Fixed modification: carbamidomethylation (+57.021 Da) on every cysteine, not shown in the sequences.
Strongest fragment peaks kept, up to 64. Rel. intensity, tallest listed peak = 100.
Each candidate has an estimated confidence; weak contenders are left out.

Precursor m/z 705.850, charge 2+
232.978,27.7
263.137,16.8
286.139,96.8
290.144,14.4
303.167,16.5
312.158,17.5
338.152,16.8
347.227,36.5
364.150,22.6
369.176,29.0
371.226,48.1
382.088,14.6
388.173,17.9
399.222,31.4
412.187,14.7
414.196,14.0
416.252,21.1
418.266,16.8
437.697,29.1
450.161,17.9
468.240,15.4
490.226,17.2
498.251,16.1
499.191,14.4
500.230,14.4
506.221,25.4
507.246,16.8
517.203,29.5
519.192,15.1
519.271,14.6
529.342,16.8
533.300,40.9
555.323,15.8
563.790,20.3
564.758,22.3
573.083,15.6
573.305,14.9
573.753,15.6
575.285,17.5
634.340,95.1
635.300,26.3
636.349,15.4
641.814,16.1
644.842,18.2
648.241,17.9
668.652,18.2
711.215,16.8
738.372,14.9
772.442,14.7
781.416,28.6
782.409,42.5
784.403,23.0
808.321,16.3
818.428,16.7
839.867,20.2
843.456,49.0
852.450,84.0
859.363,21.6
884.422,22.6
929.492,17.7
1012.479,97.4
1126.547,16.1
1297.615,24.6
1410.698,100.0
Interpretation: IGDLCAFTDALSK [0.99]
Elemental formula: C61H99N15O21S
Share of listed intensity explained: 42%
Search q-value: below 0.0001
Source protein: Probable 26S proteasome regulatory subunit rpn3 (rpn3, O42897)
Location: 332-344
Precursor neutral mass: 1409.685 Da
Order not fixed by the main ion series: G2-D3, L11-K13
Labelled peaks: 286.139 b3, 347.227 y3, 364.150 internal FTD, 371.226 a4, 399.222 b4, 418.266 y4, 533.300 y5, 634.340 y6, 781.416 y7, 852.450 y8, 1012.479 y9, 1297.615 y12, 1410.698 precursor

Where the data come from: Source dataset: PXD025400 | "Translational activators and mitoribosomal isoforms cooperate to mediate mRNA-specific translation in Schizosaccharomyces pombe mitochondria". In terms of species, the sample is from Schizosaccharomyces pombe 927. Experimental condition: material: mitochondria; extract: anti-cMyc immunoprecipitate. Digestion protease: trypsin. The experiment used timsTOF Pro as its mass spectrometer.